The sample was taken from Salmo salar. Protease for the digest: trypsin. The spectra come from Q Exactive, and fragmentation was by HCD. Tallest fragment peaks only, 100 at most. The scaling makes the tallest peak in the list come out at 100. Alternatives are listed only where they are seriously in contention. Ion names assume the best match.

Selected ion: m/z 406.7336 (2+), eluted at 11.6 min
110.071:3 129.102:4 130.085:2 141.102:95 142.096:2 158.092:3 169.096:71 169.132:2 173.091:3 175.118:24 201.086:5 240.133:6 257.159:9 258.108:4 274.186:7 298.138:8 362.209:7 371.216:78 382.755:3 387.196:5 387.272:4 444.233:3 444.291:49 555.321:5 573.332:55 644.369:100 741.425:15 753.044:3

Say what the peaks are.
* 175.118 = y1 +R
* 274.186 = y2 +V
* 387.272 = y3 +I
* 444.291 = y4 +G
* 573.332 = y5 +E
* 644.369 = y6 +A
* 741.425 = y7 +P
* 371.216 = y7²⁺
* 169.096 = b2 +AP
* 240.133 = b3 +A
* 158.092 = y1-NH3
* 257.159 = y2-NH3
* 555.321 = y5-H2O
* 362.209 = y7-H2O²⁺
* 141.102 = a2
* 173.091 = internal-AE-CO
* 201.086 = internal-AE
* 258.108 = internal-AEG
* 298.138 = internal-PAE

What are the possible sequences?
APAEGIVR
Confidence: confident, 99%